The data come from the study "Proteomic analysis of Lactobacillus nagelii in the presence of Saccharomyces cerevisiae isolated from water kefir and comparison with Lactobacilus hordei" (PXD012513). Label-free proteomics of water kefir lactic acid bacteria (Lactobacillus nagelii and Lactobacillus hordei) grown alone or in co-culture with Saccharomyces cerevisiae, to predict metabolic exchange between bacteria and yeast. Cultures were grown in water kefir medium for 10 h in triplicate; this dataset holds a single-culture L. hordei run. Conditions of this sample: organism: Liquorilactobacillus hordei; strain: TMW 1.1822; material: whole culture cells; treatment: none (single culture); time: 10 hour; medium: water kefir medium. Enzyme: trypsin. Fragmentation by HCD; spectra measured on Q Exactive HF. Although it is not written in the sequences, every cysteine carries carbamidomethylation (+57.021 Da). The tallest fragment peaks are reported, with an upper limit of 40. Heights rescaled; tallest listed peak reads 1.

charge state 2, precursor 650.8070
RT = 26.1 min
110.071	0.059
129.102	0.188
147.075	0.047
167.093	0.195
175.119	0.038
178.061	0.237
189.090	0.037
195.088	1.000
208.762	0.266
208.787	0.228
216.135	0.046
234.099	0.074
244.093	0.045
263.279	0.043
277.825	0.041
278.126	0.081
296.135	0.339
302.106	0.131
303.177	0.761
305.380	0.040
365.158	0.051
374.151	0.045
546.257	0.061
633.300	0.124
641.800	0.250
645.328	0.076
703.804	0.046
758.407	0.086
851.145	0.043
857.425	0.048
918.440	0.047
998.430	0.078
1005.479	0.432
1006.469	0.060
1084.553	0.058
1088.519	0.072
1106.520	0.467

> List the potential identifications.
GHTSCLVQDQR 0.99

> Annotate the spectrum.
{"H immonium": 110.071, "a2": 167.093, "y1": 175.119, "b2": 195.088, "int(QD)": 244.093, "b3-H2O": 278.126, "b3": 296.135, "y2": 303.177, "b4-H2O": 365.158, "y4": 546.257, "parent-H2O++": 641.800, "y5": 645.328, "y6": 758.407, "y7": 918.440, "b9": 998.430, "y8": 1005.479, "y9-H2O": 1088.519, "y9": 1106.520}

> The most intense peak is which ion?
mz=195.088; ion=b2; description=the first 2 residues (GH), charge 1+